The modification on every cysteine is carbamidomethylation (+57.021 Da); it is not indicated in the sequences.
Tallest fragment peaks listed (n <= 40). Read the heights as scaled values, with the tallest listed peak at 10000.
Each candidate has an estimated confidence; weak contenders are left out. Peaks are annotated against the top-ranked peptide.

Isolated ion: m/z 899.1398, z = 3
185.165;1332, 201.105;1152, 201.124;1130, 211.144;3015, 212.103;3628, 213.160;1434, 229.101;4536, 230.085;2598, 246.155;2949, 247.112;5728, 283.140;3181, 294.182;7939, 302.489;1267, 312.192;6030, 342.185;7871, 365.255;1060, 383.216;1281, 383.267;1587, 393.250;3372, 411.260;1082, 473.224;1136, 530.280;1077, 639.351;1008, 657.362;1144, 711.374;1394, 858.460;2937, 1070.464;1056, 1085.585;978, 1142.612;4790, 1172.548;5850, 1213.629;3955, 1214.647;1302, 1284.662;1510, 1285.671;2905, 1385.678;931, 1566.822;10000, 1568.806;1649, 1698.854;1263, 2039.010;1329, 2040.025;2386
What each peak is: 246.155 y(2) +AR; 383.216 y(3) +H; 530.280 y(4) +F; 858.460 y(7) +SLQ; 1085.585 y(9) +NL; 1142.612 y(10) +G; 1213.629 y(11) +A; 1284.662 y(12) +A; 1566.822 y(15) +PNA; 2039.010 y(19); 247.112 b(2) +VM[Oxidation]; 657.362 b(6); 229.101 b(2)-H2O; 393.250 b(4)-CH4SO; 639.351 b(6)-H2O; 283.140 int. PNA; 294.182 int. PLT-H2O; 312.192 int. PLT; 342.185 int. PML; 411.260 int. PLTV; 473.224 int. PMLM; 2040.025 y(19) isotope
Plausible peptides:
- VM[Oxidation]PLTVPMLMPNAAAGNLSLQFHAR 0.90
Mods: oxidation on M2
Elemental formula: C119H195N33O32S3
Monoisotopic mass: 2694.3808 Da
Precursor mass error: +6.2 ppm
Share of listed intensity explained: 69%
Backbone bonds with an ion: 11 of 24
Residues whose order the peaks leave open: V1-M2, P3-V6, P7-M10, P11-A13, N17-L18, S19-Q21, A24-R25

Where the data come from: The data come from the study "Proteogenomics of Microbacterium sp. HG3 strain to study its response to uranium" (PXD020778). Taxonomy: Microbacterium sp. Experimental condition: strain: HG3. The enzyme used for digestion was trypsin. Mass spectrometer used: Q Exactive HF.